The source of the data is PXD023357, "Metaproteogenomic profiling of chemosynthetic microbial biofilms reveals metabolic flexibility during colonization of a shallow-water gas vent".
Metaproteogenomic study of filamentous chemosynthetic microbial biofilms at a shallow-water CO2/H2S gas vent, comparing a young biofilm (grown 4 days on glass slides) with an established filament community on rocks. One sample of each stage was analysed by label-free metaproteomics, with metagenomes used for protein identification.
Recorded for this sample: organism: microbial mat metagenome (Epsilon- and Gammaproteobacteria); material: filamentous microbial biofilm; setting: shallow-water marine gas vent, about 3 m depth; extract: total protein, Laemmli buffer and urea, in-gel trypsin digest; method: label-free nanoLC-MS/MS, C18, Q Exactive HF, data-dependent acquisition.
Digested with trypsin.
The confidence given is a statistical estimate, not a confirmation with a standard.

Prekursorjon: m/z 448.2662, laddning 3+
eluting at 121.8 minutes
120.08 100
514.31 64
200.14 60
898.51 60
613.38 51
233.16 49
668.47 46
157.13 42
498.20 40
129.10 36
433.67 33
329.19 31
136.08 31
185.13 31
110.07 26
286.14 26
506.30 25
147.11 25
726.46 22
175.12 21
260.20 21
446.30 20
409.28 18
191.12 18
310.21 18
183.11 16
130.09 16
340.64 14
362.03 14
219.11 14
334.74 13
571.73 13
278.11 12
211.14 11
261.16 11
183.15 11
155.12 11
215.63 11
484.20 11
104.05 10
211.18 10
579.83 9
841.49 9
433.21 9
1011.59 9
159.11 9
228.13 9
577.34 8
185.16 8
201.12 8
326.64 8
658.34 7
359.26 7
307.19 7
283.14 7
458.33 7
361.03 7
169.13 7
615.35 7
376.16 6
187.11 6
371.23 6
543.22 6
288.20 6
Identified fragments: 175.12 [y1 +R], 329.19 [y3 +PG], 514.31 [y5 +GK], 613.38 [y6 +V], 307.19 [y6++], 726.46 [y7 +I], 841.49 [y8 +D], 898.51 [y9 +G], 1011.59 [y10 +I], 506.30 [y10++], 579.83 [y11++ +F], 615.35 [y12++ +A], 185.13 [b2 +LA], 157.13 [a2], 286.14 [internal-IGD], 433.21 [internal-FIGD], 120.08 [immonium F]
Proposed peptide: LAFIGDIVGKPGR (low); IAFIGDIVGKPGR (low)